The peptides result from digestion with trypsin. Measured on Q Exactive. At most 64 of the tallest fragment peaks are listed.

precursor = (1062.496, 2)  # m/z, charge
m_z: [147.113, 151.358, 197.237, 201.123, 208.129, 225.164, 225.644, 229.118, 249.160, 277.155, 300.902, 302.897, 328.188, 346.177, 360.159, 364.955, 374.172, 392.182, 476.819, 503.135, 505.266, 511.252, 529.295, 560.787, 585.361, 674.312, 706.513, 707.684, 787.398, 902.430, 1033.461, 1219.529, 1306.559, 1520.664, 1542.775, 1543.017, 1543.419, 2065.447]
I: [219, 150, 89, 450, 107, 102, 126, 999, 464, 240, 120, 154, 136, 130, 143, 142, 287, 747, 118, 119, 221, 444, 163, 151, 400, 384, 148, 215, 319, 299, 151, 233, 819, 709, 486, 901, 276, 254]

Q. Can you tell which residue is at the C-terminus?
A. Residue: lysine (K).

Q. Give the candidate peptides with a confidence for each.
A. EVYIVDVSGEMDLYNSYK (firm, 99%)

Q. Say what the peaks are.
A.
- y1 +K, 147.113
- y4 +NSY, 511.252
- y5 +Y, 674.312
- y6 +L, 787.398
- y7 +D, 902.430
- y8 +M, 1033.461
- y10 +GE, 1219.529
- y11 +S, 1306.559
- y13 +DV, 1520.664
- b2 +EV, 229.118
- b3 +Y, 392.182
- b4 +I, 505.266
- b3-H2O, 374.172
- a2, 201.123
- internal YI-CO, 249.160
- internal YI, 277.155
- internal IVD, 328.188
- internal MDL, 360.159

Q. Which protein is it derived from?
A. Anti-sigma factor antagonist (FUT82_07460, A0A0B7H111, Treponema phagedenis), residues 10 to 27.

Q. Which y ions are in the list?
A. y1, y4, y5, y6, y7, y8, y10, y11 and y13.